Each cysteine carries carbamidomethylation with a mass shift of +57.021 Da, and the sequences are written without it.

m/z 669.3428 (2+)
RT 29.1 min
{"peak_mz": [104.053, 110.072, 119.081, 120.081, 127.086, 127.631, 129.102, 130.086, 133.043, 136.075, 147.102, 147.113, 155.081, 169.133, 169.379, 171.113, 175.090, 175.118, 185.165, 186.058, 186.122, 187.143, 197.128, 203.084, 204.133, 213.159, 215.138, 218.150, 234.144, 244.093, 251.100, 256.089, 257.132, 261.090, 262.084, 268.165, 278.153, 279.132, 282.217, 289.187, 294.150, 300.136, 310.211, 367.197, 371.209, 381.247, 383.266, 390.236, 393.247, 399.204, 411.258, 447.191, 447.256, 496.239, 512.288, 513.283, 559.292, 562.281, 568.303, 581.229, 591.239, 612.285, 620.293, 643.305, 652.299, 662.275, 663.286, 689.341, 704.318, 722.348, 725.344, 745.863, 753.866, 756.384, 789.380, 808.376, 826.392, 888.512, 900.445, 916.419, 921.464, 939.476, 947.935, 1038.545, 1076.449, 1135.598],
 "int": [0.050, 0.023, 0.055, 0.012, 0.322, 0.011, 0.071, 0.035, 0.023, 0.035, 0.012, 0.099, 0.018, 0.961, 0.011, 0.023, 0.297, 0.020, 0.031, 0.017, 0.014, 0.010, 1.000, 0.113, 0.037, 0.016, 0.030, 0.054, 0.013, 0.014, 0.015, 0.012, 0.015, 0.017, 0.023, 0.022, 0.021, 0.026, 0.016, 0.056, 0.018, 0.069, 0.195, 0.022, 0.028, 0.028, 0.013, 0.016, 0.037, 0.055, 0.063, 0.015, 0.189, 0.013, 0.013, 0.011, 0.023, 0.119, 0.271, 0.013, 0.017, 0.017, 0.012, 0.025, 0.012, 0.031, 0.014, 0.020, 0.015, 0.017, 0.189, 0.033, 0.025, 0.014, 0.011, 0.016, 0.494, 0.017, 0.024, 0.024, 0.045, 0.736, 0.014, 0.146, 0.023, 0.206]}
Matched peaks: y1 147.113, y2 218.150, y3 289.187, y4 390.236, y5 447.256, y6 562.281, y7 725.344, y8 826.392, y9 939.476, y10 1038.545, y11 1135.598, y11++ 568.303, b2 203.084, b3 300.136, b4 399.204, b5 512.288, y1-H2O 129.102, y1-NH3 130.086, y8-H2O 808.376, y9-H2O 921.464, y11-H2O++ 559.292, a2 175.090, a4 371.209, int. PV-CO 169.133, int. VI-CO 185.165, int. IT-CO 187.143, int. PV 197.128, int. VI 213.159, int. IT 215.138, int. PVI 310.211, int. PVIT 411.258, imm. M 104.053, imm. Y 136.075
Potential peptides:
1. AMPVITYDGTAAK: 0.99
Theoretical neutral mass: 1336.6697 Da
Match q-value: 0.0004
Measured neutral mass: 1336.671 Da
Peptide ends: one end was not made by the enzyme

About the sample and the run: Sample: Arabidopsis thaliana. Anthers at flower stages 12-15 were collected; proteins were immunoprecipitated via the FLAG or GFP tag and analysed by LC-MS/MS on an LTQ instrument. The sample: material: anthers; time: flower stage 12-15; genotype: QQS overexpression (35S:QQS-GFP); extract: anti-GFP immunoprecipitation. Enzyme: trypsin. Instrument: LTQ; fragmentation: HCD.